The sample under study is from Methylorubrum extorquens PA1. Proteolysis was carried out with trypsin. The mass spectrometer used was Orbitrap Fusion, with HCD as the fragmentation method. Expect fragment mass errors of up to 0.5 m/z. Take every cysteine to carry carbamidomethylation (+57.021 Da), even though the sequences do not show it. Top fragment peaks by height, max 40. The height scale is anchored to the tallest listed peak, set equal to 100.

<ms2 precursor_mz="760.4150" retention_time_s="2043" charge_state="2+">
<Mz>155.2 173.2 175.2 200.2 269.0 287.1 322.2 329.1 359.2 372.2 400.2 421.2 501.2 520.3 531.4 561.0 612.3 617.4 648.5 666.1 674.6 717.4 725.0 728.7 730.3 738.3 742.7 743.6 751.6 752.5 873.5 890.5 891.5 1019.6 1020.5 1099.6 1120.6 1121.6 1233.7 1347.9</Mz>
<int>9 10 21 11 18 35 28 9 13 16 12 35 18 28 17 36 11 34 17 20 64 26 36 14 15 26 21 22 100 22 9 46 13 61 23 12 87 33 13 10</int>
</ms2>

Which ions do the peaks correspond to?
{"y1": 175.2, "y2": 322.2, "y3": 421.2, "y4": 520.3, "y5": 648.5, "y7": 890.5, "y8": 1019.6, "y9": 1120.6, "y9^2": 561.0, "y10": 1233.7, "y10^2": 617.4, "y11": 1347.9, "y11^2": 674.6, "y12^2": 725.0, "b2": 173.2, "b3": 287.1, "b4": 400.2, "b5": 501.2, "b10": 1099.6, "y7-NH3": 873.5, "b2-H2O": 155.2, "b3-H2O": 269.0, "b6-H2O": 612.3, "a4": 372.2, "a7": 730.3, "precursor-H2O^2": 751.6, "y7 M+1": 891.5, "y8 M+1": 1020.5, "y9 M+1": 1121.6}

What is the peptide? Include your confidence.
ATNLTEQNKVVFR
P(correct): 99%